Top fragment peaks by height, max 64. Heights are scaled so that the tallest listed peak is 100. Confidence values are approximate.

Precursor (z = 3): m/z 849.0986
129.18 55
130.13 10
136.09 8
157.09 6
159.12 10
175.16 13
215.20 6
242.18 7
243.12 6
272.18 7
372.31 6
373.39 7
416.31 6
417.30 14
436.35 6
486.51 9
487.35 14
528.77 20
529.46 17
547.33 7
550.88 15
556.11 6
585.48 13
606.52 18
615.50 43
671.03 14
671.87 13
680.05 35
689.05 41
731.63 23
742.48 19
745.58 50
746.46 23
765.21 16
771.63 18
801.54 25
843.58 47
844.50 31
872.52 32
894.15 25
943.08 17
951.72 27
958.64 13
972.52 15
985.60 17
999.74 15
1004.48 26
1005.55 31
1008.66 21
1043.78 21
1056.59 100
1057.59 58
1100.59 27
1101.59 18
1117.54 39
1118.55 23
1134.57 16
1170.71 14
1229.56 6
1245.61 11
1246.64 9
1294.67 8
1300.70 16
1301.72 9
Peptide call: RISEMEEELKMLPDLKADNQR
How sure: almost certain
Modifications: none
Theoretical neutral mass: 2544.2676 Da
Bonds covered: 9 of 20
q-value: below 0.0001
Organism: Mus musculus
Residues the ladder does not order: R1-I2, S3-E8, P13-D14, L15-D18, N19-Q20
Annotation:
129.18 → a1
136.09 → b2++
157.09 → y1-H2O
175.16 → y1
242.18 → a2
417.30 → y3
528.77 → y9++
585.48 → y10++
680.05 → b11-H2O++
689.05 → b11++
745.58 → b12++
771.63 → y13++
844.50 → y7
1004.48 → b8
1056.59 → y9
1057.59 → y9 M+1
1100.59 → b9-NH3
1101.59 → b9-NH3 M+1
1117.54 → b9
1118.55 → b9 M+1
1245.61 → b10
1246.64 → b10 M+1
1300.70 → y11
1301.72 → y11 M+1

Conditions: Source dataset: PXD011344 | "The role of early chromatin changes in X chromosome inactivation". Organism of origin: Mus musculus. The sample: strain: TX1072 female embryonic stem cell line or derived clone; material: embryonic stem cell nuclear extract; extract: anti-FLAG immunoprecipitation, on-bead digest. The proteins were cleaved with trypsin. Which instrument and fragmentation? Orbitrap Fusion and HCD. Low-resolution MS/MS; allow 0.5 m/z on fragment masses.